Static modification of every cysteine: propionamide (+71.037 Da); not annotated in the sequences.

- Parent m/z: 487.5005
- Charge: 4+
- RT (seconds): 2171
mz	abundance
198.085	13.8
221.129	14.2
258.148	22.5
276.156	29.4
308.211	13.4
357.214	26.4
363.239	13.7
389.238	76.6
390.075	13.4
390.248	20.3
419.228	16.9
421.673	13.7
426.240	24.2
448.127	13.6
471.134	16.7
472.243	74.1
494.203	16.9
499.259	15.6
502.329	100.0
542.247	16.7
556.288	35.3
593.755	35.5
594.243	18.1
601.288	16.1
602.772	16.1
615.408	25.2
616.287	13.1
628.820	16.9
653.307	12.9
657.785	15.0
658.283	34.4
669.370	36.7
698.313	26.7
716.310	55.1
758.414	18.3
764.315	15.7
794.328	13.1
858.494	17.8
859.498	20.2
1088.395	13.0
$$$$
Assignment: KVEN(+0.98)EDMNKDQILLEK
Certainty: 0.98
PTMs: deamidation on N4
Elemental formula: C82H139N21O31S
Monoisotopic mass: 1945.9667 Da
Precursor mass error: +3.2 ppm
Share of listed intensity explained: 60%
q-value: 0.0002
Stretches of unproven order: K1-E3, M7-K9, E15-K16
Assigned peaks: {"y2-H2O": 258.15, "y2": 276.16, "y5++": 308.21, "b3": 357.21, "y3": 389.24, "b4": 472.24, "y4": 502.33, "b10-H2O++": 593.76, "b10-NH3++": 594.24, "b5": 601.29, "b10++": 602.77, "y5": 615.41, "b11-H2O++": 657.79, "b11-NH3++": 658.28, "b6-H2O": 698.31, "b6": 716.31, "y7": 858.49}

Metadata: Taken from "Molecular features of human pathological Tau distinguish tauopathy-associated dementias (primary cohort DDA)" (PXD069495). The sample was prepared from Homo sapiens. Experimental condition: material: cerebral cortex; clinical group: Alzheimer disease; extract: sarkosyl-insoluble fraction. Protease: trypsin. The spectra were recorded on timsTOF Pro.